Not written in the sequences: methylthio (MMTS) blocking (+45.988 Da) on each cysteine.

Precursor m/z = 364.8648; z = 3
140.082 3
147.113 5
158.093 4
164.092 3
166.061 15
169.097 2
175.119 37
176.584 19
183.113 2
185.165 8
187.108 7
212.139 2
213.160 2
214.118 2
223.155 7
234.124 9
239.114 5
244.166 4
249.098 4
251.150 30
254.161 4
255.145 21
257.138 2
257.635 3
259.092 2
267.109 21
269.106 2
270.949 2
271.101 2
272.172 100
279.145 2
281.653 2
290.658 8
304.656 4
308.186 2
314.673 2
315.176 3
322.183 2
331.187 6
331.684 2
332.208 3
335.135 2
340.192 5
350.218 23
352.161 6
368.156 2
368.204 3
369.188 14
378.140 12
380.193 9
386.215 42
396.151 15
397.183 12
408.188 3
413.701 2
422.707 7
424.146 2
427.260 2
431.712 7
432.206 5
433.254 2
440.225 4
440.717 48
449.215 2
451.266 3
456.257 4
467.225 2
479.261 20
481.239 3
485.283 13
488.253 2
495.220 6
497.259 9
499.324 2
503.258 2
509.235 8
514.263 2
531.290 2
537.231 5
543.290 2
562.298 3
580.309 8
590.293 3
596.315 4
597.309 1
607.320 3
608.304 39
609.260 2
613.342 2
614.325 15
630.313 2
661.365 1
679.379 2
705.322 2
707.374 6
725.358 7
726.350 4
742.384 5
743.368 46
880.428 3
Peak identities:
y2 272.172
y7^2 440.717
y6 743.368
y3 386.215
b5 608.304
y1 175.119
internal-IH 251.150
b3 350.218
y2-NH3 255.145
internal-HE 267.109
b4 479.261
y5 614.325
internal-HEQ(deam) 396.151
y3-NH3 369.188
y4 485.283
internal-HEQ(deam)-H2O 378.140
internal-IHE 380.193
y8^2 497.259
internal-IHEQ(deam) 509.235
a5 580.309
a2 185.165
y6-H2O 725.358
internal-IH-CO 223.155
y7-H2O^2 431.712
internal-HEQ(deam)V 495.220
b6 707.374
internal-HE-CO 239.114
y7-NH3^2 432.206
y1-NH3 158.093
internal-HE-H2O 249.098
y2-H2O 254.161
b5^2 304.656
b5-H2O 590.293
a4 451.266
y7 880.428
b3-H2O 332.208
y3-H2O 368.204
y8-H2O^2 488.253
internal-VN 214.118
a6 679.379
b2 213.160
internal-EQ(deam) 259.092
Best candidate: VIHEQ(deam)VNPR
Chance of being right: 99%
Error: +0.2 ppm
Matched intensity: 75%
Backbone bonds with an ion: 8 of 8
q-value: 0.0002
Protein: DNA topoisomerase 2-alpha (Top2a, Q01320)
Taxon: Mus musculus
Observed mass: 1091.573 Da
Order not fixed by the main ion series: none

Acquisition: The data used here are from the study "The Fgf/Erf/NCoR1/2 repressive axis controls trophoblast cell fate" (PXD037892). Organism of origin: Mus musculus. The study asks how Fgf/Erk signalling inhibition in mouse trophoblast stem cells turns the repressor Erf into a partner of the NCoR1/2 co-repressor complex to drive differentiation. Flag-tagged Erf or Tbl1x was pulled down from nuclear extracts of PD0325901-treated cells and interactors were identified by mass spectrometry. These two runs are Tbl1x-3xFlag pull-downs after PD treatment. Recorded for this sample: strain: TSGFP trophoblast stem cell line; material: trophoblast stem cells; genotype: Tbl1x-3xFlag overexpression; treatment: PD0325901; dose: 3 µM; extract: anti-FLAG co-immunoprecipitation of nuclear extract, on-bead digest; method: Orbitrap Fusion Lumos. Digest: trypsin. Fragmented using HCD.